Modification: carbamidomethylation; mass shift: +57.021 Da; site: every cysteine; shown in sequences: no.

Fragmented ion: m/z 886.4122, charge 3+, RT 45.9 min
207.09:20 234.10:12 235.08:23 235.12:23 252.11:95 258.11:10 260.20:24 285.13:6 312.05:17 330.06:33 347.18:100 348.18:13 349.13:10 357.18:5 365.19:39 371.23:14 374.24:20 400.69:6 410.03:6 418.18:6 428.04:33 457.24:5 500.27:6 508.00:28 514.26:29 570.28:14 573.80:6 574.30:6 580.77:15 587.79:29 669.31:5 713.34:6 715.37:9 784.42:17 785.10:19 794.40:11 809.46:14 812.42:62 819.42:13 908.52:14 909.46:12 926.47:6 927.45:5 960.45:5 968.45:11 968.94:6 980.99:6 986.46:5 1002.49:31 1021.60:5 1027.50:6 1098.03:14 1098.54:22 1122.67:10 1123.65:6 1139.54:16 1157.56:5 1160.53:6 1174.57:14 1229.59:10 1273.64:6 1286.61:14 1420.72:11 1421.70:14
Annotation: 260.20 is y2+; 819.42 is y8+; 252.11 is b2+; 365.19 is b3+; 713.34 is b6+; 357.18 is b6++; 400.69 is b7++; 457.24 is b8++; 1027.50 is b9+; 514.26 is b9++; 1174.57 is b10+; 587.79 is b10++; 1273.64 is b11+; 1420.72 is b12+; 371.23 is y3-H2O+; 500.27 is y4-NH3+; 1002.49 is y11-H3PO4+; 1139.54 is y12-H3PO4+; 570.28 is y12-H3PO4++; 1286.61 is y13-H3PO4+; 980.99 is y19-H3PO4++; 1098.03 is y21-H3PO4++; 234.10 is b2-H2O+; 235.08 is b2-NH3+; 347.18 is b3-H2O+; 348.18 is b6-H2O++; 1157.56 is b10-NH3+; 986.46 is b19-H3PO4++; 235.12 is PH internal; 258.11 is QE internal; 285.13 is FH internal; 1098.54 is y21-H3PO4++ isotope
Peptide call: HNLPHNSLNFVFHGGS[+79.9663]GSSAQEIK (confidence 95%)
Molecular formula: C113H170N35O38P; Monoisotopic mass: 2656.2184 Da; Precursor error: -1.4 ppm; Backbone bonds with an ion: 11 of 23; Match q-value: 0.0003; Precursor neutral mass: 2656.215 Da

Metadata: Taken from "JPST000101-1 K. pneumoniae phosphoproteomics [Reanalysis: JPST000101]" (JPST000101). Sample: Klebsiella pneumoniae. Cleavage enzyme: trypsin. The measurements were made on TripleTOF 5600.